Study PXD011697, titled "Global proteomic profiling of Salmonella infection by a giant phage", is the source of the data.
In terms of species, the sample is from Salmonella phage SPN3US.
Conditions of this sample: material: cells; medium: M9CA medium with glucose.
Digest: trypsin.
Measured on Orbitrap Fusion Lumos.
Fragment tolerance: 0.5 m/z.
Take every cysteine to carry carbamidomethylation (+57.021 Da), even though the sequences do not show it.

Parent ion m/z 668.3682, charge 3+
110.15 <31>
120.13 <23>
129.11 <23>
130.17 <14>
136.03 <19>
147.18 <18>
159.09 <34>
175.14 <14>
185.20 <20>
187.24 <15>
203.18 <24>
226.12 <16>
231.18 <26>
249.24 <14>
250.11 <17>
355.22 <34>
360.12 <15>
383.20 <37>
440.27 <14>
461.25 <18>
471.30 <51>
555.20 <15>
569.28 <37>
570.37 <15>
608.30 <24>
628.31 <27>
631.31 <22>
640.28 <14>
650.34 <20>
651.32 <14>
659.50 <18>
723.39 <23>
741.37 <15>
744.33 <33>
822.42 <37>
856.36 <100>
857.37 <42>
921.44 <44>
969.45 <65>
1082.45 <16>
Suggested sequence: RQLDDLDLIVVDHPQVK, secure
Modified residues: none
Calculated monoisotopic mass: 2002.0847 Da
Precursor mass error: -1.0 ppm
Bonds covered: 10 of 16
Measured neutral mass: 2002.083 Da
Residues the ladder does not order: R1-D5, P14-V16
Explained peaks:
110.15  immonium H
129.11  a1 or y1-18
147.18  y1
383.20  y10(3+)
461.25  y8(2+)
471.30  y4
608.30  y5
628.31  b5
723.39  y6
741.37  b6
822.42  y7
856.36  b7
857.37  b7 iso1
921.44  y8
969.45  b8
1082.45  b9